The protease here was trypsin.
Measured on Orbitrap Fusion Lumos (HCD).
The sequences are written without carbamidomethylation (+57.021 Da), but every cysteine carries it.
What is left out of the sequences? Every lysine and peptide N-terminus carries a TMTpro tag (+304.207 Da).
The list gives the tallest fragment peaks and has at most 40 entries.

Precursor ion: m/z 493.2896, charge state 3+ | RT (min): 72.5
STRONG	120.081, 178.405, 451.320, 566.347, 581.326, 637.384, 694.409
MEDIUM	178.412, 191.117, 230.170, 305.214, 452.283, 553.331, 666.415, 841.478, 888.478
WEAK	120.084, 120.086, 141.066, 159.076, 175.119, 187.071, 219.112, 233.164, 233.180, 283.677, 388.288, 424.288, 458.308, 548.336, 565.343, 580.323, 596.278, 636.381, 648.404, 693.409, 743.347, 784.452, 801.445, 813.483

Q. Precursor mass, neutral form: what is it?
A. Applying (m/z − 1.00728) × 3 yields 1476.847 Da.

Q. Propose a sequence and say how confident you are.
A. FELFADK [99%]

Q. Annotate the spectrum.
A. 451.320 -> y1, 566.347 -> y2, 283.677 -> y2++, 637.384 -> y3, 784.452 -> y4, 452.283 -> b1, 581.326 -> b2, 694.409 -> b3, 841.478 -> b4, 548.336 -> y2-H2O, 424.288 -> a1, 553.331 -> a2, 666.415 -> a3, 813.483 -> a4, 159.076 -> int(AD-CO), 187.071 -> int(AD), 191.117 -> int(FA-CO), 219.112 -> int(FA), 120.081 -> immonium F, 305.214 -> tag ion

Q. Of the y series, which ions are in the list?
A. y1, y2, y3 and y4.